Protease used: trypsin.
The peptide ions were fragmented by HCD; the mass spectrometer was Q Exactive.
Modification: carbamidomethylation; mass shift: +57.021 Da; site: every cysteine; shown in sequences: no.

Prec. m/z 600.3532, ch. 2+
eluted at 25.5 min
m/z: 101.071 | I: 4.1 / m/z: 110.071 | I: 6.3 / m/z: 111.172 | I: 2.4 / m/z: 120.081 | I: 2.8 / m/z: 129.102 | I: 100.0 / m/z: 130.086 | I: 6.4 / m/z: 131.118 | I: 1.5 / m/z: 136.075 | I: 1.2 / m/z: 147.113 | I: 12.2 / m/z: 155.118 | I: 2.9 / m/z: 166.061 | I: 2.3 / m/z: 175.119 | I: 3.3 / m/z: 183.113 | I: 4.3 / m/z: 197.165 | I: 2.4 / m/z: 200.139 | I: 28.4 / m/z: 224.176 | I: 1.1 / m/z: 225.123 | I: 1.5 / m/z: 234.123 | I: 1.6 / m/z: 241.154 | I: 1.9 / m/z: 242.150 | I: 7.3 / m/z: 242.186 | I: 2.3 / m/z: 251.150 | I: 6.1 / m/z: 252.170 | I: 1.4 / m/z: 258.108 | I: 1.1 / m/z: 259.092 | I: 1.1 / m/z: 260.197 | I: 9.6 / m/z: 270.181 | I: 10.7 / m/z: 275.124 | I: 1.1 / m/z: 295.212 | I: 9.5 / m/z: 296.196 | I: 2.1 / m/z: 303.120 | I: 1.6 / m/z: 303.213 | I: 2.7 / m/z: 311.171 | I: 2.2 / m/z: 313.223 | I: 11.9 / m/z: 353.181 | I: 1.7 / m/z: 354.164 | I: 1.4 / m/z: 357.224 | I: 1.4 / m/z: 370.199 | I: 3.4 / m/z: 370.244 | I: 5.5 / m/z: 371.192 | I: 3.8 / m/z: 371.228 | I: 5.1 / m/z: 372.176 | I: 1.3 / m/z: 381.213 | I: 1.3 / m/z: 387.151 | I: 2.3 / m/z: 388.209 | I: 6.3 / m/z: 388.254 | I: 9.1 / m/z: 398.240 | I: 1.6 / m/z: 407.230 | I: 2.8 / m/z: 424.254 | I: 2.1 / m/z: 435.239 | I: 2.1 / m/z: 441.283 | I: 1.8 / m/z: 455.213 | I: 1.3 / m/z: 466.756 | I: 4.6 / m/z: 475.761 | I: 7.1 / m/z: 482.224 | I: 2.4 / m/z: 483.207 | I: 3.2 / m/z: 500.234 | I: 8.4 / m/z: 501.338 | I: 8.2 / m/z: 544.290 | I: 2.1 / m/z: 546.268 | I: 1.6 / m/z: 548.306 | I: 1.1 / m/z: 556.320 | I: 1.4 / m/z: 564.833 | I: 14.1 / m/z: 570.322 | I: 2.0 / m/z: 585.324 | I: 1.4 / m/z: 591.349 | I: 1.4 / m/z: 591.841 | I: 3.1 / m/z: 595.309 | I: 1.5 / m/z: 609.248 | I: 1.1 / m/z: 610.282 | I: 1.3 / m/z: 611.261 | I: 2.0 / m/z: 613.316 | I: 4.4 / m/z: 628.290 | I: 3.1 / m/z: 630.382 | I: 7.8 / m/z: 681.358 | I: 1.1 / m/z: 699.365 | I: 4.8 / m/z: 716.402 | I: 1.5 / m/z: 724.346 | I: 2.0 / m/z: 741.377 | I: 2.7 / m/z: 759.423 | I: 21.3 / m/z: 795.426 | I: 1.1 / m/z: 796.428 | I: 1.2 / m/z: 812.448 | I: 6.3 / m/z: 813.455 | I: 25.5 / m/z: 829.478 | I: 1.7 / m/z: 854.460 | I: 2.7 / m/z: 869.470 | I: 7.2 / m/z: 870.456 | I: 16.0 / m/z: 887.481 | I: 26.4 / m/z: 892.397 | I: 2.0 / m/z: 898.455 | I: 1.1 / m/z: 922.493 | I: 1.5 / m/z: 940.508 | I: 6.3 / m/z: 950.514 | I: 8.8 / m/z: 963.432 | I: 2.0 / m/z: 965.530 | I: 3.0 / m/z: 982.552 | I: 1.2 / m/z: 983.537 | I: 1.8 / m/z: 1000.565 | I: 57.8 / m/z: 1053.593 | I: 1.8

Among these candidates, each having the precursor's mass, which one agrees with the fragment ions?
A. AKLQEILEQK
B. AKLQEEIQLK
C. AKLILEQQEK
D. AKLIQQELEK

AKLQEEIQLK, choice B.

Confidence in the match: 99%
Peak annotations:
mz,ion
129.102,y1-18
1000.565,y8
200.139,b2
887.481,y7
759.423,y6
870.456,y7-17
564.833,y9^2
147.113,y1
313.223,b3
260.197,y2
295.212,b3-18
388.254,y3
500.234,int(LQEE)
501.338,y4
630.382,y5
242.150,int(LQ)
869.470,y7-18
130.086,y1-17
940.508,b8
812.448,b7
370.244,y3-18
371.228,y3-17
699.365,b6
183.113,b2-17
101.071,Imm-Q
371.192,int(LQE)
591.841,precursor-17^2
242.186,y2-18
387.151,int(QEE)
296.196,b3-17
424.254,b4-17
435.239,y7-18^2
570.322,b5
441.283,b4
1053.593,b9
983.537,y8-17
353.181,int(LQE-18)
922.493,b8-18
354.164,int(EEI-18)
556.320,y9-17^2
591.349,precursor-18^2
372.176,int(EEI)
982.552,y8-18
681.358,b6-18
795.426,b7-17
258.108,int(QE)
259.092,int(EE)